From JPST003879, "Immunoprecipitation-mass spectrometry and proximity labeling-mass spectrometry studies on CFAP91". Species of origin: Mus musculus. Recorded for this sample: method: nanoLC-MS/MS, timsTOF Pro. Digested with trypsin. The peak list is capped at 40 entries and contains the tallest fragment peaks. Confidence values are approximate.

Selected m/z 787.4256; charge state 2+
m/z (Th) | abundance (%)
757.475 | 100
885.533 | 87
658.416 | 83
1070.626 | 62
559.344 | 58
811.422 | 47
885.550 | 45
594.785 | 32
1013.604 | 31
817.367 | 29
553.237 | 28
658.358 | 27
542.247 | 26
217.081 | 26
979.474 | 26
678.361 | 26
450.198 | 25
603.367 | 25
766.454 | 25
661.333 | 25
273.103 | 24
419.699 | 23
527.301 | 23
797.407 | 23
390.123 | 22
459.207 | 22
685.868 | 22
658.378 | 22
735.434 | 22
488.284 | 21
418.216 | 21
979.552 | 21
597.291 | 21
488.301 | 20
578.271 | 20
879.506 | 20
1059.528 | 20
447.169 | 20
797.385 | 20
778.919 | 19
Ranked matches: {"VTDSTGQQVVGELLK": "strong, 90%"}
Modifications: none | Error: +0.5 ppm | Intensity explained: 43% | Bonds covered: 6 of 14 | Protein match: WD repeat-containing protein 35 (Wdr35, Q8BND3) | Species: Mus musculus | Neutral mass: 1572.837 Da | Stretches of unproven order: V1-T5, G11-K15
Fragment assignments:
559.344 y5+
658.416 y6+
757.475 y7+
885.533 y8+
1013.604 y9+
1070.626 y10+
817.367 b8+
527.301 y10-NH3++
678.361 y13-H2O++
778.919 precursor-NH3++
217.081 internal TD